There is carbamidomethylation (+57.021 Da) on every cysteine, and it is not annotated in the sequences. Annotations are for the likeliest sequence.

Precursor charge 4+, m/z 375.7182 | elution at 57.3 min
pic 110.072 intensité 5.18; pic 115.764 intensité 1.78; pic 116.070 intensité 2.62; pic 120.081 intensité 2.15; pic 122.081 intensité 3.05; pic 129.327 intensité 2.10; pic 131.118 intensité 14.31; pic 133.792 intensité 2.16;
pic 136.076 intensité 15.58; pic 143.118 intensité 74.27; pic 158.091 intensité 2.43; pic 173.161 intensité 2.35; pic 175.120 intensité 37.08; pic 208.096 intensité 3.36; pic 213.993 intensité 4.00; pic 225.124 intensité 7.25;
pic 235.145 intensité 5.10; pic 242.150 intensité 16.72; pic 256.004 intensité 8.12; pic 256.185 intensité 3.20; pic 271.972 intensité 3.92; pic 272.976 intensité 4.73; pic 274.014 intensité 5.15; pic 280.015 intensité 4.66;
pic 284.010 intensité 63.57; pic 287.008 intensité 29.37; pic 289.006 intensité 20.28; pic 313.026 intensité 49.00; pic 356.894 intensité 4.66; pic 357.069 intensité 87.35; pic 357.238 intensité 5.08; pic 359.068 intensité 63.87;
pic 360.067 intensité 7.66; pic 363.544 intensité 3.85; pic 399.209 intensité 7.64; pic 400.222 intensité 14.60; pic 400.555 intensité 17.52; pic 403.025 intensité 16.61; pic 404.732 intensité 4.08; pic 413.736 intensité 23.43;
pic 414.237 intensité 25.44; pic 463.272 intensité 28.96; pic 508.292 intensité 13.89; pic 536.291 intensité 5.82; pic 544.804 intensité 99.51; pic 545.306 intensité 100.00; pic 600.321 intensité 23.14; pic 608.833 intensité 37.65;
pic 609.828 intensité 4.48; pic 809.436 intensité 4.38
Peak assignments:
y1 +R	175.120
y3 +SH	399.209
y7++	413.736
y8++ +V	463.272
y9++ +Y	544.804
y10++ +Q	608.833
y1-NH3	158.091
y7-NH3	809.436
y7-H2O++	404.732
y9-NH3++	536.291
y10-NH3++	600.321
a2	143.118
imm(H)	110.072
imm(Y)	136.076
y9++ M+1	545.306
First choice: GILQYVARSLSHR
Est. probability: 99%
Precursor mass error: +4.6 ppm
Intensity explained: 47%
Bonds covered: 6 of 12
Organism: Homo sapiens
Stretches of unproven order: G1-L3, A7-L10, S11-H12

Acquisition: Taxon: Homo sapiens. Protease for the digest: trypsin. Precursors were fragmented using HCD.